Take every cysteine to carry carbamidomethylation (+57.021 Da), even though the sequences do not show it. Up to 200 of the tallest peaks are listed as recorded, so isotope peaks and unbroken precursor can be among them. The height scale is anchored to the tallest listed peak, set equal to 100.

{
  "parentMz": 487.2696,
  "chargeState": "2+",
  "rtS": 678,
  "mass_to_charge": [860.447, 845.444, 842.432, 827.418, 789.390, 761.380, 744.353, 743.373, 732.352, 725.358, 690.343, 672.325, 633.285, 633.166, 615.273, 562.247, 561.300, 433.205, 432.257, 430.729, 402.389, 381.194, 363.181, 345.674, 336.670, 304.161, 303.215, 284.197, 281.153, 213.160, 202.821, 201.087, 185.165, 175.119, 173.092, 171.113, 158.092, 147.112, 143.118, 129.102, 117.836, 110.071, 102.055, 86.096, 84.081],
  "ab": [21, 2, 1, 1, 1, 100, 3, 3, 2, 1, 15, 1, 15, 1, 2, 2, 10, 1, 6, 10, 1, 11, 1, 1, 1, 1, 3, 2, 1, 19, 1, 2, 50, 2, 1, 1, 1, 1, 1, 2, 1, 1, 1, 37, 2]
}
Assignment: IVAEEERK
Assignment confidence: 99%
Not ruled out: none
Monoisotopic mass: 972.5240 Da | Mass error: +0.7 ppm | Matched intensity: 89% | Organism: Toxoplasma gondii | Residues the ladder does not order: none
Matched peaks: 147.112 y1, 303.215 y2, 432.257 y3, 561.300 y4, 281.153 y4^2, 690.343 y5, 345.674 y5^2, 761.380 y6, 381.194 y6^2, 860.447 y7, 430.729 y7^2, 213.160 b2, 284.197 b3, 129.102 y1-18, 672.325 y5-18, 336.670 y5-18^2, 743.373 y6-18, 744.353 y6-17, 842.432 y7-18, 185.165 a2, 143.118 int. VA-28, 171.113 int. VA, 173.092 int. AE-28, 201.087 int. AE, 84.081 imm(K-17), 86.096 imm(L/I), 102.055 imm(E)

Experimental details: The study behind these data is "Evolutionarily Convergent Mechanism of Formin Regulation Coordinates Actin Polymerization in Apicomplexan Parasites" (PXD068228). The sample comes from Toxoplasma gondii ME49. Sample conditions: strain: ME49; extract: in-gel tryptic digest. The proteins underwent trypsin digestion. Recorded on Orbitrap Eclipse.